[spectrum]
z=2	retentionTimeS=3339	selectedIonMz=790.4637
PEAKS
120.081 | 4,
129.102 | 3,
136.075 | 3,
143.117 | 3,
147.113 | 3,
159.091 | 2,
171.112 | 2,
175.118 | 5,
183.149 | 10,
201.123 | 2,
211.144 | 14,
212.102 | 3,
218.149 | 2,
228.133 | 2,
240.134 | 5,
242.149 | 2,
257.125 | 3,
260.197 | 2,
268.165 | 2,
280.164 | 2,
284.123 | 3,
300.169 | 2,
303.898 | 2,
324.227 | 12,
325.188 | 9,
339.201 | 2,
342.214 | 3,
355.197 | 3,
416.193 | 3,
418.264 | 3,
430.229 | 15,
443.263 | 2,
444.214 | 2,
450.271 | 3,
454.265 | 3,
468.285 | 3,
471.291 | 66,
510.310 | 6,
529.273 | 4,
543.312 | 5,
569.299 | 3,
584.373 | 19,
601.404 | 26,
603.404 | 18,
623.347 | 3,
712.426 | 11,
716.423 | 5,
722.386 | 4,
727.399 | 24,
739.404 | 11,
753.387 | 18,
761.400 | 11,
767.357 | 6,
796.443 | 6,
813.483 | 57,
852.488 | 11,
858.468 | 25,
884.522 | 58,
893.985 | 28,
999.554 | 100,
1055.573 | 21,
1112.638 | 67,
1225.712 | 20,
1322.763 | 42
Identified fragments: 147.113 -> y1, 260.197 -> y2, 471.291 -> y4, 584.373 -> y5, 712.426 -> y6, 813.483 -> y7, 999.554 -> y8, 1112.638 -> y9, 1225.712 -> y10, 1322.763 -> y11, 355.197 -> b4, 468.285 -> b5, 129.102 -> y1-H2O, 454.265 -> y4-NH3, 796.443 -> y7-NH3, 240.134 -> b3-H2O, 450.271 -> b5-H2O, 183.149 -> internal IP-CO, 201.123 -> internal SI, 211.144 -> internal IP, 212.102 -> internal PN, 228.133 -> internal NI, 242.149 -> internal QL, 300.169 -> internal LW, 324.227 -> internal IPL, 325.188 -> internal LPN, 339.201 -> internal QLP, 416.193 -> internal WTQ, 529.273 -> internal LWTQ, 159.091 -> imm. W
Suggested sequence: GSIPLLWTQLPNIK - confident
Formula: C75H122N18O19 | Monoisotopic mass: 1578.9134 Da | Backbone bonds with an ion: 10 of 13 | Source protein: SAC domain-containing protein (PPAR00522_LOCUS1288, A0A7S0URE1) | Measured neutral mass: 1578.913 Da

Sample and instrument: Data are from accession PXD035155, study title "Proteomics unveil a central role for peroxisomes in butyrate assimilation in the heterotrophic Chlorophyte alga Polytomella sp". This sample is of Polytomella sp. SAG 198.80 origin. The sample: strain: SAG 198.80; material: cells; medium: HBP medium with butyrate (1 gC/L); time: exponential growth phase. The digestion used trypsin. What were the spectra measured on? Q Exactive HF.